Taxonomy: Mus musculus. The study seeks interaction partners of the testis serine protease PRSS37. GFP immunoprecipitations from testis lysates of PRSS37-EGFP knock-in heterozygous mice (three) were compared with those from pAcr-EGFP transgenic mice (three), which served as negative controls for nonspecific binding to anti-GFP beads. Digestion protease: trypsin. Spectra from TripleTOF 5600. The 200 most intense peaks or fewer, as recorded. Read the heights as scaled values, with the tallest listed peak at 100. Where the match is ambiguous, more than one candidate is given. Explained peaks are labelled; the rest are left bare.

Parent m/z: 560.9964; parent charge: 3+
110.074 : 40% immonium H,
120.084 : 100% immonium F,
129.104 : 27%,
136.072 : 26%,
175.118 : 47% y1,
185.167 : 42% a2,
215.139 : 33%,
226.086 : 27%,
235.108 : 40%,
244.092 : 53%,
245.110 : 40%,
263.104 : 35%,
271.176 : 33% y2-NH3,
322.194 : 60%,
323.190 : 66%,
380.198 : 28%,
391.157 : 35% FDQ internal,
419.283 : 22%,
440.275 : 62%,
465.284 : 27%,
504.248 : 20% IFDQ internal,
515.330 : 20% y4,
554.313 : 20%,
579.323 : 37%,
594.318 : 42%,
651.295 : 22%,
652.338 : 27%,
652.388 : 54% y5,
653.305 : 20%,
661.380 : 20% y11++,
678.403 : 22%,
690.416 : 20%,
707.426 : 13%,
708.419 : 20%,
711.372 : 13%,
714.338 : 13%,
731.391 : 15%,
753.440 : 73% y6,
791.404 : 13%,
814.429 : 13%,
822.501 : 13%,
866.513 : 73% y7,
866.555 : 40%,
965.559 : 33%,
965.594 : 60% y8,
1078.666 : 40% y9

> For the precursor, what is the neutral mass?
(m/z − 1.00728) × 3 = 1679.967 Da.

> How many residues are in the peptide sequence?
14 residues.

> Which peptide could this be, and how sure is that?
VIFDQLVITHQVLR [high]

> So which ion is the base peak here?
It is immonium F at m/z 120.084: the immonium ion of phenylalanine.